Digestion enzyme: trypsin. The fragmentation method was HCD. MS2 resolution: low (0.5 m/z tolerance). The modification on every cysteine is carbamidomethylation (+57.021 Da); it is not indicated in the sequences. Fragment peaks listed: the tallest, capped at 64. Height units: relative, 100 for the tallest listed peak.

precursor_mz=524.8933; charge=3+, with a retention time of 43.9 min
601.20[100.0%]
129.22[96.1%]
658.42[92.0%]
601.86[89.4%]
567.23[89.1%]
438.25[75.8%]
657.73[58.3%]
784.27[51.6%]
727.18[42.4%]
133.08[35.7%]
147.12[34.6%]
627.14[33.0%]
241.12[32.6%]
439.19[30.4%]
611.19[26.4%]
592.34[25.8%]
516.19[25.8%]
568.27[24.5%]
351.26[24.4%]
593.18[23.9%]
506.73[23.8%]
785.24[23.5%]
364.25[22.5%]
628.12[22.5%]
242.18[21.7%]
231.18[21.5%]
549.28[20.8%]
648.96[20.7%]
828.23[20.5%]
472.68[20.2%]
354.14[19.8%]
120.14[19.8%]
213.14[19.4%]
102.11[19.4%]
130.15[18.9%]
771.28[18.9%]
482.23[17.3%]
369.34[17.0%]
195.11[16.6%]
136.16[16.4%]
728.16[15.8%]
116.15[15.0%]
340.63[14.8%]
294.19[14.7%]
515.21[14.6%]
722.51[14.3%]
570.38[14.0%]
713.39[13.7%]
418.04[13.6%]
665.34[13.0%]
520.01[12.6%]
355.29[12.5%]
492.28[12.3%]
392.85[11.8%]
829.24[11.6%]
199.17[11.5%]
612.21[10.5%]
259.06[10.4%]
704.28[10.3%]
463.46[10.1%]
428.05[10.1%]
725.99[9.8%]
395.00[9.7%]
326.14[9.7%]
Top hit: EELKECGCESGFK
Probability correct: 99%
PTMs: only the fixed ones; Chemical formula: C64H101N17O25S2; Monoisotopic mass: 1571.6596 Da
Ion assignments: y1 at 147.12, y2 at 294.19, y3 at 351.26, y4 at 438.25, y5 at 567.23, y6 at 727.18, y6++ at 364.25, y7 at 784.27, y7++ at 392.85, y8++ at 472.68, y10++ at 601.20, y11++ at 657.73, y12++ at 722.51, b2 at 259.06, y5-H2O at 549.28, b3-H2O at 354.14, b6-H2O at 771.28, a1 at 102.11, b4-H2O or y12+++ at 482.23, Imm-F at 120.14, y4 iso1 at 439.19, y6 iso1 at 728.16, y7 iso1 at 785.24